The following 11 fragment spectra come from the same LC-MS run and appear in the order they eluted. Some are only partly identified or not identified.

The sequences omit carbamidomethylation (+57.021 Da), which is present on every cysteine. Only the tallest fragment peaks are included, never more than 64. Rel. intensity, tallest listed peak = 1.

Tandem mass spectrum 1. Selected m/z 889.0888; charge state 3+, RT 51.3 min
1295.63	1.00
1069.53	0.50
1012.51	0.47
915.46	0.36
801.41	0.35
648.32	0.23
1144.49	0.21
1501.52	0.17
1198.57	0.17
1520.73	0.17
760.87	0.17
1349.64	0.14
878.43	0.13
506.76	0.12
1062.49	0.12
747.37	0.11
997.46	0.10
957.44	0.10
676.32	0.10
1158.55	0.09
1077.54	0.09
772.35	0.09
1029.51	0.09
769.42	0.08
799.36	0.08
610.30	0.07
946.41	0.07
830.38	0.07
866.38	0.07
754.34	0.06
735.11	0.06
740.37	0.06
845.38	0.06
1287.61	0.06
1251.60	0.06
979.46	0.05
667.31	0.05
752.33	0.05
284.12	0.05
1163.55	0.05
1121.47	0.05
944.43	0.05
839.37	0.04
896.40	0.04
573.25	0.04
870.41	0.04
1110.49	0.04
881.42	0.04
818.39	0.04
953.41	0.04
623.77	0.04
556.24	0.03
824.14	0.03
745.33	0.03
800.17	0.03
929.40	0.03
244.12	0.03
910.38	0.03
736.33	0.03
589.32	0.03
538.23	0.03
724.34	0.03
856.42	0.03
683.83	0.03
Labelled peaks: 676.32 y(6) | 747.37 y(7) +A | 818.39 y(8) +A | 915.46 y(9) +P | 1012.51 y(10) +P | 506.76 y(10)(2+) | 1069.53 y(11) +G | 1198.57 y(12) +E | 1295.63 y(13) +P | 648.32 y(13)(2+) | 683.83 y(14)(2+) +A | 1520.73 y(16) +PG | 760.87 y(16)(2+) | 946.41 b(11) | 1349.64 y(14)-17 | 284.12 b(3)-18
Proposed sequence: ETAAPGSSSSAPTPGAPEGPPAASTSPER with an M+1 precursor
Estimated confidence: 90%

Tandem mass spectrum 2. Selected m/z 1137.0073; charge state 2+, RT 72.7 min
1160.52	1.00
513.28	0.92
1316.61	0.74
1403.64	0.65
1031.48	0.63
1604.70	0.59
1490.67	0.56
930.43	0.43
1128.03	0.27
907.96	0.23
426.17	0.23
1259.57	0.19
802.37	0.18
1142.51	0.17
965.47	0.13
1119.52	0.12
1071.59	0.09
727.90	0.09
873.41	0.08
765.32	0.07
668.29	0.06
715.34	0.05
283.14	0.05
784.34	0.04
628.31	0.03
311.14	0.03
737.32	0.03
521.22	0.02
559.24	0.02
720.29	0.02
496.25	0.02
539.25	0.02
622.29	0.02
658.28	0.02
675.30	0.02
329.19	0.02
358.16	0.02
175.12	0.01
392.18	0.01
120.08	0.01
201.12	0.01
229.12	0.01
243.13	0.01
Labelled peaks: 175.12 y(1) +R | 329.19 y(3) +GP | 513.28 y(5) +PS | 628.31 y(6) +D | 715.34 y(7) +S | 802.37 y(8) +S | 873.41 y(9) +A | 930.43 y(10) +G | 1031.48 y(11) +T | 1160.52 y(12) +E | 1316.61 y(14) +GV | 1403.64 y(15) +S | 1490.67 y(16) +S | 311.14 b(2) +FY | 426.17 b(3) +D | 539.25 b(4) +L | 668.29 b(5) +E | 496.25 y(5)-17 | 1142.51 y(12)-18 | 737.32 y(16)-17(2+) | 283.14 a(2) | 201.12 internal DL-28 | 229.12 internal DL | 243.13 internal LE | 358.16 internal DLE | 392.18 internal YDL | 521.22 internal YDLE | 120.08 immonium F
Proposed sequence: FYDLENSSGVETGASSDPSGPR with an M+1 precursor
Estimated confidence: 99%

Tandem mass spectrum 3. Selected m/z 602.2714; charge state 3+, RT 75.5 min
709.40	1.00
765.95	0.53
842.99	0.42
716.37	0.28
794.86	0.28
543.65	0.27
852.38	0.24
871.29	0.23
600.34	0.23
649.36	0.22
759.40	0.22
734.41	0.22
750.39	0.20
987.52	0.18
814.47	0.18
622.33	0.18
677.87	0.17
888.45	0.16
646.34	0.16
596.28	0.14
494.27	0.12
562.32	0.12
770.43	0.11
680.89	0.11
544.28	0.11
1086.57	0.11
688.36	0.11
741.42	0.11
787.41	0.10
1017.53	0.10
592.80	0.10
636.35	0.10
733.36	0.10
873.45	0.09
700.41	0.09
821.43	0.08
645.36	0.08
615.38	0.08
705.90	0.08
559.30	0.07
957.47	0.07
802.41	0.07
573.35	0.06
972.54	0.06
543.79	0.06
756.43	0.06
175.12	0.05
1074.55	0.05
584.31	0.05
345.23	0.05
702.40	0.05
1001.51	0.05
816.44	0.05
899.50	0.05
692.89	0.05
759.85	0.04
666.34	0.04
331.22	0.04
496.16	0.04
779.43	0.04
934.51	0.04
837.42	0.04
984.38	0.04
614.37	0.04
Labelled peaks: 175.12 y(1) +R | 494.27 y(4) +YGV | 622.33 y(5) +Q | 750.39 y(6) +Q | 821.43 y(7) +A | 934.51 y(8) +L | 871.29 b(8) | 984.38 b(9) +L | 733.36 y(6)-17
Proposed sequence: VDATEESDLAQQYGVR and an aluminium ion in place of three protons (+23.958 Da), position not fixed by the fragments
Estimated confidence: 40%
Not ruled out: none of these - 60%

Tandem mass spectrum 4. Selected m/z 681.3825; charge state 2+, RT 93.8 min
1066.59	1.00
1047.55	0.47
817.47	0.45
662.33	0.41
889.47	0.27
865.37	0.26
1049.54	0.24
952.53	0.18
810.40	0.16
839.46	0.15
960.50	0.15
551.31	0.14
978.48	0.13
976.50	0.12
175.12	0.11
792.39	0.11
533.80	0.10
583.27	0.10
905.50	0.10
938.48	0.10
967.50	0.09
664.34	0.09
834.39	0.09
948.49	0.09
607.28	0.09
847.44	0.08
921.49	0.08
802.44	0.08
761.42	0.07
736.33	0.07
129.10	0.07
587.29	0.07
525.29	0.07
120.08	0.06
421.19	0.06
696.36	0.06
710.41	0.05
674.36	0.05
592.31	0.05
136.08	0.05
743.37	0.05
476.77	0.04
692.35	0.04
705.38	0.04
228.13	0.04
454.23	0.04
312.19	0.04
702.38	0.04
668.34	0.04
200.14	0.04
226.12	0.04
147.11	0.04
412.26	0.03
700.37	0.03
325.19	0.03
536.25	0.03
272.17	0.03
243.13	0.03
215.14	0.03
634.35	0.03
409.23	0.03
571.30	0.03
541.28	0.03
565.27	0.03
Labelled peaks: 147.11 y(1) +K | 634.35 y(7) | 889.47 y(10) +GTP | 960.50 y(11) +A | 1047.55 y(12) +S | 129.10 y(1)-18
Proposed sequence: LSISAGTPSTKGGGK with an M+1 precursor
Estimated confidence: 50%
Not ruled out: none of these - 50%

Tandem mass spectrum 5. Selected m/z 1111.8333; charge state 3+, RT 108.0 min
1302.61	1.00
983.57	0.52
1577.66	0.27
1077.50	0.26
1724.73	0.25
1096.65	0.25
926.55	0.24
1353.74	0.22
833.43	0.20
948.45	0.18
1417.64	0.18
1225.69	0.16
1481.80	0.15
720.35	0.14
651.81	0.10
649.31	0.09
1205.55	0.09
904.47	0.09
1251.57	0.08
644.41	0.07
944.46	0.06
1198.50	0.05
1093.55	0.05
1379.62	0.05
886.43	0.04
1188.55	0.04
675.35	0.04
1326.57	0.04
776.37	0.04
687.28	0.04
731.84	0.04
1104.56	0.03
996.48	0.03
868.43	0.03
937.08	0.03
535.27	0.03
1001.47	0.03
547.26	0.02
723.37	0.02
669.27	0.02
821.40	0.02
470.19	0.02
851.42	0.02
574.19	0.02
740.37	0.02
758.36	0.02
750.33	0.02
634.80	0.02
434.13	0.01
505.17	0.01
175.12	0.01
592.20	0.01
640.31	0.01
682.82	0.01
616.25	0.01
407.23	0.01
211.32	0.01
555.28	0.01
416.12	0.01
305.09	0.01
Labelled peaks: 175.12 y(1) +R | 535.27 y(4) +CTV | 649.31 y(5) +N | 720.35 y(6) +A | 833.43 y(7) +L | 948.45 y(8) +D | 1077.50 y(9) +E | 1205.55 y(10) +Q | 1302.61 y(11) +P | 651.81 y(11)(2+) | 1417.64 y(12) +D | 1577.66 y(13) +C | 1724.73 y(14) +F | 305.09 b(3) +CGS | 434.13 b(4) +E | 505.17 b(5) +A | 592.20 b(6) +S | 1001.47 b(10) | 1251.57 b(12) +SY | 1379.62 b(13) +Q | 1188.55 y(10)-17 | 416.12 b(4)-18 | 574.19 b(6)-18 | 687.28 b(7)-18 | 731.84 b(14)-18(2+) | 470.19 internal DPQE
Proposed sequence: CGSEASIKPASYQTQFCDPQEDLANCTVR with an M+1 precursor
Estimated confidence: 98%

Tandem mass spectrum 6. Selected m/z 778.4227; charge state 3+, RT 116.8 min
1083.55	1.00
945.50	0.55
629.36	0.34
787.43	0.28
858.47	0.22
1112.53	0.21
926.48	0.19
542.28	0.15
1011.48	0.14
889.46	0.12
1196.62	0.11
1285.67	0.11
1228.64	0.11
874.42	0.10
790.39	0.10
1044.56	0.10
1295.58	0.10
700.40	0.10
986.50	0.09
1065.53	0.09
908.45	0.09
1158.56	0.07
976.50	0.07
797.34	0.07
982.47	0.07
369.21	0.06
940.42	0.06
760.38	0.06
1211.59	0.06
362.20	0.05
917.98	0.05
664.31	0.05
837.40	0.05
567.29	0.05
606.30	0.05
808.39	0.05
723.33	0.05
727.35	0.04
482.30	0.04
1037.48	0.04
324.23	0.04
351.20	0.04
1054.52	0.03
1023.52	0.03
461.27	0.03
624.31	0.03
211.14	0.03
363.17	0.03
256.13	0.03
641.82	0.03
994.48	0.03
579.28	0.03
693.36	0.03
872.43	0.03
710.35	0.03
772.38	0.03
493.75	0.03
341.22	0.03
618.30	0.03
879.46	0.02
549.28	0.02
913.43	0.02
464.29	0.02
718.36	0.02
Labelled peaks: 362.20 y(4) | 461.27 y(5) +V | 629.36 y(7) +PA | 700.40 y(8) +A | 787.43 y(9) +S | 858.47 y(10) +A | 945.50 y(11) +S | 1044.56 y(12) +V | 1228.64 y(14) +PS | 1285.67 y(15) +G | 926.48 y(23)(2+) | 256.13 b(3) +SAP | 369.21 b(4) +L | 482.30 b(5) +L | 917.98 y(23)-17(2+) | 351.20 b(4)-18 | 464.29 b(5)-18 | 341.22 a(4) | 324.23 internal PLL
Proposed sequence: SAPLLPGGVGAGAGPSVSASAPAVSGAK
Estimated confidence: 90%

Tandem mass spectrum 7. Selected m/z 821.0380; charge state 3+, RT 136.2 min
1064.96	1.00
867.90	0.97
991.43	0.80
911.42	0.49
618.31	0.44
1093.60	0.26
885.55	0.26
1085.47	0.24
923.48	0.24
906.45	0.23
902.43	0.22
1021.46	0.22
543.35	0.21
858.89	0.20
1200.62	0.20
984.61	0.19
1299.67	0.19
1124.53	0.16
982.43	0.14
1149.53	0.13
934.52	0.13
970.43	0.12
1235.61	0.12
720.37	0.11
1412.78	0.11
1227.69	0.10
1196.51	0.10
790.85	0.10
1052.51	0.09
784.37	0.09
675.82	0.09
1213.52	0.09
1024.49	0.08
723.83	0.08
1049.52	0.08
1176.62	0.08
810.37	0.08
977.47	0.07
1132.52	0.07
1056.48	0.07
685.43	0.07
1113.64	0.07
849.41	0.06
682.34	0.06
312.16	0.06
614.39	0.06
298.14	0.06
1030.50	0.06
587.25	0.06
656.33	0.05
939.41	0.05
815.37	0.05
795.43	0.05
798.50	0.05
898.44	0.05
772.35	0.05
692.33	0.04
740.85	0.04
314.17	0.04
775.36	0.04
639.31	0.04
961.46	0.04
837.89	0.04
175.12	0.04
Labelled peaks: 175.12 y(1) +R | 934.52 y(7) | 1235.61 y(10) +GED | 618.31 y(10)(2+) | 675.82 y(11)(2+) +D | 790.85 y(13)(2+) +TE | 867.90 y(15)(2+) +PG | 911.42 y(16)(2+) +S | 991.43 y(17)(2+) +C | 1064.96 y(18)(2+) +F | 810.37 y(14)-18(2+) | 858.89 y(15)-18(2+) | 902.43 y(16)-18(2+) | 982.43 y(17)-18(2+) | 312.16 b(3)-18
Proposed sequence: DTIFCSPGTEDGEDFVRVEER with an M+3 precursor
Estimated confidence: 99%

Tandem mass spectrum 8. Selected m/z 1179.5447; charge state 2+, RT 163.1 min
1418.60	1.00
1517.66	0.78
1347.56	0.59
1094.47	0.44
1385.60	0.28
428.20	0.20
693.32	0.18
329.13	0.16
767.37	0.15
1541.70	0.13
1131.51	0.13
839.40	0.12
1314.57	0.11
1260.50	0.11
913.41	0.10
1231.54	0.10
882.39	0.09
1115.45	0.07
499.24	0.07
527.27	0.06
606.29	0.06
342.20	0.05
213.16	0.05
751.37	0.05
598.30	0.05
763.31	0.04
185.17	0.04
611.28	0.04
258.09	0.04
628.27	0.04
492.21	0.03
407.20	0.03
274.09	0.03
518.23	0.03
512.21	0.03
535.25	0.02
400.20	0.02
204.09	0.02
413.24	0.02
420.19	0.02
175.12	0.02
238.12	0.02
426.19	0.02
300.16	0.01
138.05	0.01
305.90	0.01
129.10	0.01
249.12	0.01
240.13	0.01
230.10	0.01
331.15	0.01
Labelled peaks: 175.12 y(1) +R | 767.37 y(6) | 882.39 y(7) +D | 1094.47 y(9) +PD | 1231.54 y(10) +H | 249.12 b(2) +TF | 492.21 b(4) +QD | 1314.57 y(11)-64 | 1541.70 y(14)-64
Proposed sequence: TFQDFLGVAM(ox)HPDDTQESFR with an M+1 precursor
Estimated confidence: 65%
Not ruled out: none of these - 35%

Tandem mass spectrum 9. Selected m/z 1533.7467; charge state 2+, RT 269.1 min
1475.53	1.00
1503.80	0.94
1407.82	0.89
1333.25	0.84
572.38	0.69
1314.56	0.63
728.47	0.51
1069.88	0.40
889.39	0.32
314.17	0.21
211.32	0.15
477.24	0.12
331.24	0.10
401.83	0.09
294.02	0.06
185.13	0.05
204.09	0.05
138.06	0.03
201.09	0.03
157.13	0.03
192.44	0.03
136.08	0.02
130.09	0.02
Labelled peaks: 331.24 y(3) +LAK | 572.38 y(6) +GAI | 728.47 y(8) +GV | 1503.80 y(14) | 185.13 b(2) +LA | 314.17 b(3) +E | 130.09 y(1)-17 | 157.13 a(2) | 477.24 internal AELY | 136.08 immonium Y
Proposed sequence: LAELYTEQSMMTYENEQFQGVGAILAK with an M+2 precursor
Estimated confidence: 60%
Not ruled out: none of these - 40%

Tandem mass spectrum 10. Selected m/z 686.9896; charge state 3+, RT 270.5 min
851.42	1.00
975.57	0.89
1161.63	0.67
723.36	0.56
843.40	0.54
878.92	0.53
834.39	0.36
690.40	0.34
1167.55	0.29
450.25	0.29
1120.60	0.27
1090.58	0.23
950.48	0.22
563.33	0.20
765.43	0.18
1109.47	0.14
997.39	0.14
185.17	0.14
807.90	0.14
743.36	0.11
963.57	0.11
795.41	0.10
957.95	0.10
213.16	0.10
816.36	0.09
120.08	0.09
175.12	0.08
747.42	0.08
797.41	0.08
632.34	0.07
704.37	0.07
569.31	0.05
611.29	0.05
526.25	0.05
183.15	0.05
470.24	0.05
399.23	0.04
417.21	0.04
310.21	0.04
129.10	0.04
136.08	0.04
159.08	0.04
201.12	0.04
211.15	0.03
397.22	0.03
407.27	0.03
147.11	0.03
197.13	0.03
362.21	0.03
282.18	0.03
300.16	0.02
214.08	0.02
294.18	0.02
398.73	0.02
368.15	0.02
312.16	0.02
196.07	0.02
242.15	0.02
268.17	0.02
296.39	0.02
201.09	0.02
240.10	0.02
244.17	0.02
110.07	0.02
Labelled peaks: 175.12 y(1) +R | 450.25 y(4) +GAF | 563.33 y(5) +L | 723.36 y(6) +C | 851.42 y(7) +Q | 950.48 y(8) +V | 1120.60 y(10) +GL | 743.36 y(13)(2+) +E(na)VD | 807.90 y(14)(2+) +E | 843.40 y(15)(2+) +A | 878.92 y(16)(2+) +A | 957.95 y(18)(2+) +SA | 1109.47 b(12) | 834.39 y(7)-17 | 214.08 b(3)-18 | 185.17 internal LV-28 | 201.09 internal AE | 213.16 internal LV | 242.15 internal LGA | 120.08 immonium F
Proposed sequence: GSSAAAEEVDGLVQCLGAFR plus a sodium ion in place of a proton (+21.982 Da), site not determined
Estimated confidence: 90%

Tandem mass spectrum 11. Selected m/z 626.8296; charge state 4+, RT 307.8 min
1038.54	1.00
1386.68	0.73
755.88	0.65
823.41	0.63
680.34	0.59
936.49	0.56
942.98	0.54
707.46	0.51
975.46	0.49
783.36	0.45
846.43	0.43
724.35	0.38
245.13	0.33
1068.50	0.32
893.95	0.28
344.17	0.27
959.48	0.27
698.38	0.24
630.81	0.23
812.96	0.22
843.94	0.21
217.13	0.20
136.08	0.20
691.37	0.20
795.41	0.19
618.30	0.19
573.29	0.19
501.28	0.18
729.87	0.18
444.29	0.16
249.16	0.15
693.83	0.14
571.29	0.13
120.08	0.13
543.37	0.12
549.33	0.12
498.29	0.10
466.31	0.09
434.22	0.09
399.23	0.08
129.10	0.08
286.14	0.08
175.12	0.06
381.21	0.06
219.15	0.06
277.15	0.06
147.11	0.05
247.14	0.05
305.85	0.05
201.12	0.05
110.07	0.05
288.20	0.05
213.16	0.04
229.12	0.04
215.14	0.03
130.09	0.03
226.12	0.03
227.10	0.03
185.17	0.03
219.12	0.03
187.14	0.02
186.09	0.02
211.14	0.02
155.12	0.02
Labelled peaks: 147.11 y(1) +K | 434.22 y(4) +DAT | 571.29 y(5) +H | 286.14 y(5)(2+) | 1386.68 y(12) | 693.83 y(12)(2+) | 893.95 y(16)(2+) | 277.15 b(2) +YL | 129.10 y(1)-18 | 130.09 y(1)-17 | 249.16 a(2) | 110.07 immonium H | 120.08 immonium F | 136.08 immonium Y
Proposed sequence: YLPFVPTSLVHETTSFLHDATK with an M+1 precursor
Estimated confidence: 90%

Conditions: Species in the dataset: Homo sapiens and Toxoplasma gondii RH. The study tests whether the transcription factors AP2XII-1 and AP2XI-2 repress merozoite genes in Toxoplasma tachyzoites. Human fibroblasts were infected with an RH strain in which both factors carry auxin-inducible degrons. The cells were treated with indole-3-acetic acid for 24, 32 or 48 h or mock-treated, and whole-proteome changes were measured in three biological replicates per condition. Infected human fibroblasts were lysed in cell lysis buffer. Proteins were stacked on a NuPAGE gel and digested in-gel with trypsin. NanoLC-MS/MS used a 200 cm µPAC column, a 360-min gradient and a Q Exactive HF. Conditions of this sample: strain: RH AP2XII-1 mAID / AP2XI-2 mAID; material: infected human foreskin fibroblast cells; genotype: AP2XII-1 and AP2XI-2 conditional double knockdown (auxin-inducible degron); treatment: indole-3-acetic acid (AP2 depletion); time: 48 h; medium: DMEM with 10% fetal bovine serum. Peptides were produced with trypsin as the protease. Spectrometer: Q Exactive HF.